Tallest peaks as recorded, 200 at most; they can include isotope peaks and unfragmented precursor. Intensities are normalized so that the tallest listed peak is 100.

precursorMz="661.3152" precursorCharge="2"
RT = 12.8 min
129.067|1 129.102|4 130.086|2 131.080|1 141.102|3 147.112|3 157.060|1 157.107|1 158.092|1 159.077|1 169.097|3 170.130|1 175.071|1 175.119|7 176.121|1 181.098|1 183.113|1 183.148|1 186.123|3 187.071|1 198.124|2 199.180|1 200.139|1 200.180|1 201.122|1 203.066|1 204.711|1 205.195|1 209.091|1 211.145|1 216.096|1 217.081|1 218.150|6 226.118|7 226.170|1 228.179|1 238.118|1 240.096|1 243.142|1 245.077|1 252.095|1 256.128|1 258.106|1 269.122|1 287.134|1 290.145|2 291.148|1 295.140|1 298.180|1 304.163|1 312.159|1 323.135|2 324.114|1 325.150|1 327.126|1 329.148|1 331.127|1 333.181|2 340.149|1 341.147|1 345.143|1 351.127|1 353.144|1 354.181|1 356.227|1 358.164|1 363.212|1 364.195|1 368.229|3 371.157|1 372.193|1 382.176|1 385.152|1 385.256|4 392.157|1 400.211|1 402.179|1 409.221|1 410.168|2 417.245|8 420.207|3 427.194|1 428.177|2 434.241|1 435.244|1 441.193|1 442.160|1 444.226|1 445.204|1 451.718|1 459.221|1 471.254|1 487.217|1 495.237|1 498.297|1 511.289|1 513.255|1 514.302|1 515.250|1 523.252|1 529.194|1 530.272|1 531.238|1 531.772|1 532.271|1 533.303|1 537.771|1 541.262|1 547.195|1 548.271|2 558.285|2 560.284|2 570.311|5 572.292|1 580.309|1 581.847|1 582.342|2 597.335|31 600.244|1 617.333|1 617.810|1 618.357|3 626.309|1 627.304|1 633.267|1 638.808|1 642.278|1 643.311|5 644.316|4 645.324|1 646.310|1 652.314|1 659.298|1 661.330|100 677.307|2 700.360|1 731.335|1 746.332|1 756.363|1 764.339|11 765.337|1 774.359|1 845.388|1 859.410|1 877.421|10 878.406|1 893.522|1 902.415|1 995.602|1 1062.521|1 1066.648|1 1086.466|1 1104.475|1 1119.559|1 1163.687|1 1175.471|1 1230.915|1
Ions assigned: y1-H2O 129.10; y1-NH3 130.09; y1 147.11; a2 175.07; y2-H2O 200.14; y2-NH3 201.12; b2 203.07; y2 218.15; GK[Carbamidomethyl]I internal 356.23; y4 420.21; b4-H2O 427.19; b4-NH3 428.18; b4 445.20; DGK[Carbamidomethyl]I internal 471.25; y5-NH3 531.24; y9++ 531.77; b5-NH3 541.26; y5 548.27; b5 558.29; y10++ 560.28; b6-H2O 627.30; y6-H2O 659.30; y6 677.31; y7-H2O 746.33; y7 764.34; y7 M+1 765.34; b7 774.36; y8-H2O 859.41; y8 877.42; b8 902.42; b10-H2O 1086.47; b10 1104.48; y10 1119.56
Candidates, best first: {"SDGK[Carbamidomethyl]ISEQSDAK": 0.90}
Modifications: carbamidomethylation on K4 | Chemical formula: C52H88N16O24 | Monoisotopic mass: 1320.6157 Da | Explained intensity: 21% | Backbone bonds with an ion: 9 of 11 | Protein: ATP synthase F(1) complex subunit alpha, mitochondrial (Atp5f1a, Q03265) | Residues: 528-539 | Taxon: Mus musculus | Order not fixed by the main ion series: S1-D2, S9-D10

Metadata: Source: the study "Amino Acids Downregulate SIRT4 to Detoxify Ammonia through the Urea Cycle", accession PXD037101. The sample derives from Mus musculus. Recorded for this sample: material: liver; extract: carbamyl-lysine peptide immunoenrichment. The protein sample was treated with trypsin for digestion. Instrument and fragmentation method: Orbitrap Fusion Lumos, HCD.